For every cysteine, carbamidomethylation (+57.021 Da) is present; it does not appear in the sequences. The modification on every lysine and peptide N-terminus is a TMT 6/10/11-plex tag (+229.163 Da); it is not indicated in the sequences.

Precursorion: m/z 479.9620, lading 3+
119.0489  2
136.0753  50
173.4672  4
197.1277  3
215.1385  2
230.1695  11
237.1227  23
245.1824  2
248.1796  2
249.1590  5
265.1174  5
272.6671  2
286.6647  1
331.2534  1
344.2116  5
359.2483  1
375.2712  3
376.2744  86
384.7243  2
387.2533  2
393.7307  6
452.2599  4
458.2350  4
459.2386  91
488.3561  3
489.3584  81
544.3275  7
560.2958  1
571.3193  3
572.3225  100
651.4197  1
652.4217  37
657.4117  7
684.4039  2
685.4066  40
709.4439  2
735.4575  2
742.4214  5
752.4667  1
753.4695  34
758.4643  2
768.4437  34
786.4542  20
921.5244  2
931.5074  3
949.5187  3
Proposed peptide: NDLITYLK
Chance of being right: 99%
Mods: only the fixed ones
Molecular formula: C61[13C]8H114N12[15N]2O18
Mass error: -0.2 ppm
Residues the ladder does not order: none
Peak identities:
376.2744: y1
489.3584: y2
245.1824: y2(2+)
652.4217: y3
753.4695: y4
344.2116: b1
459.2386: b2
572.3225: b3
685.4066: b4
786.4542: b5
949.5187: b6
359.2483: y1-NH3
735.4575: y4-H2O
768.4437: b5-H2O
931.5074: b6-H2O
544.3275: a3
657.4117: a4
758.4643: a5
921.5244: a6
197.1277: int IT-H2O
215.1385: int IT
237.1227: int TY-CO
265.1174: int TY
136.0753: imm(Y)
230.1695: cleaved tag

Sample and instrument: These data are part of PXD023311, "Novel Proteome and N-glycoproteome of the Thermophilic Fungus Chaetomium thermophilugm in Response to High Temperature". This sample is of Thermochaetoides thermophila origin. Sample details: strain: CGMCC 3.17990; material: mycelium; medium: CCM medium; time: 3 days growth; temperature: 30, 50 and 55 °C mixed in one TMT set; fraction: 8. The enzyme used for digestion was trypsin. MS instrument: Q Exactive Plus | fragmentation: HCD.